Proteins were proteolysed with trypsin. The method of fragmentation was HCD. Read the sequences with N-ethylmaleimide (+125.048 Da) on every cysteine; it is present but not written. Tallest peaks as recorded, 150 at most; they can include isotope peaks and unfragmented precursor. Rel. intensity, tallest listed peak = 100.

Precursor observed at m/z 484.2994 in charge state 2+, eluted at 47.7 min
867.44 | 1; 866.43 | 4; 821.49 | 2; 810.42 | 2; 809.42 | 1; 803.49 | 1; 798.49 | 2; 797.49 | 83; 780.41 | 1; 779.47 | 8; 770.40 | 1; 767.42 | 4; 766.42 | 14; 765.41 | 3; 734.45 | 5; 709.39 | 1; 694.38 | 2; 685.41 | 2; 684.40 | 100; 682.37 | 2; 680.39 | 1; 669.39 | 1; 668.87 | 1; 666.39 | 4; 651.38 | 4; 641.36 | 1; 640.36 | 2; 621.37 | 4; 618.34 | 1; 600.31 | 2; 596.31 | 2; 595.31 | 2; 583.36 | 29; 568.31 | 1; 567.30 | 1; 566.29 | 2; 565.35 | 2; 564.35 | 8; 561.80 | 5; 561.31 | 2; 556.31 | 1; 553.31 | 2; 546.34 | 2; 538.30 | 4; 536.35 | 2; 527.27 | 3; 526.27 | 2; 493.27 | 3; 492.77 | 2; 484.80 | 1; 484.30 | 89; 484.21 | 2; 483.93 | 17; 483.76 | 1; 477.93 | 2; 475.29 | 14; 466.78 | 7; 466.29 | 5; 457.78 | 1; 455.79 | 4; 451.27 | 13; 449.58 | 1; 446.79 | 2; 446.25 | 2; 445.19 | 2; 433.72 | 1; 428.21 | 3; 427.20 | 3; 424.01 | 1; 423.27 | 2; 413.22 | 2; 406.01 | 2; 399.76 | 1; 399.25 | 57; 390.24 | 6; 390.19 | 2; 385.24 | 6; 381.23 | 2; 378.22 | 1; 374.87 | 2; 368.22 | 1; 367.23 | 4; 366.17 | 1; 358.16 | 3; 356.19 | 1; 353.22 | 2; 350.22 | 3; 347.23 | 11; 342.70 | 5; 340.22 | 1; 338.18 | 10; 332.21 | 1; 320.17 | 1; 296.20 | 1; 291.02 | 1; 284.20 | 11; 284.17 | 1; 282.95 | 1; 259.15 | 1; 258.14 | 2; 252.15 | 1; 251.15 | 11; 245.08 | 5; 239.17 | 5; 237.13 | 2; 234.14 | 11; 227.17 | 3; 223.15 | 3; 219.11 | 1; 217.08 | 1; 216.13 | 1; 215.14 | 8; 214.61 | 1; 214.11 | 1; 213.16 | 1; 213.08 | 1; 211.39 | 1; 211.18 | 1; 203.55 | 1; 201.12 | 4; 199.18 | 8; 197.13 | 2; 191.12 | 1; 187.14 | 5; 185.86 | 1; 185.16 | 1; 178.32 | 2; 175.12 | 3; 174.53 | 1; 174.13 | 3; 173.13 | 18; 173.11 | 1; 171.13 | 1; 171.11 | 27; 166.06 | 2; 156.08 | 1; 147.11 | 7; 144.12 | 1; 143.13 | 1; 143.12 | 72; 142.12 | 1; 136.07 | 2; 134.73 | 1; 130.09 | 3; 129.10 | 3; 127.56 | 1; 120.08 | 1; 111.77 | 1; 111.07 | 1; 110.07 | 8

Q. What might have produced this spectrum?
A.
* GLLTVHLSK (near certain, 99%)

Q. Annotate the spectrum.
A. immonium H at 110.07; immonium H 13C at 111.07; y1-H2O at 129.10; y1-NH3 at 130.09; a2 at 143.12; a2 13C at 144.12; y1 at 147.11; b2 at 171.11; internal TV-CO at 173.13; internal TV-CO 13C at 174.13; internal LT-CO at 187.14; internal LT-H2O at 197.13; internal LL-CO at 199.18; internal TV at 201.12; internal LT at 215.14; y2-H2O at 216.13; internal HL-CO at 223.15; internal LL at 227.17; y2 at 234.14; internal VH at 237.13; internal HL at 251.15; internal HL 13C at 252.15; b3 at 284.20; internal TVH-H2O at 320.17; internal TVH at 338.18; y6^2+ at 342.70; y3 at 347.23; internal VHL at 350.22; b4-H2O at 367.23; b4 at 385.24; y7-H2O^2+ at 390.24; y7^2+ at 399.25; y8-H2O^2+ at 446.79; internal LTVH at 451.27; y8^2+ at 455.79; parent-H2O^2+ at 475.29; y5 at 583.36; b6 at 621.37; y6-H2O at 666.39; y6 at 684.40; y6 13C at 685.41; b7 at 734.45; y7 at 797.49; y7 13C at 798.49; b8 at 821.49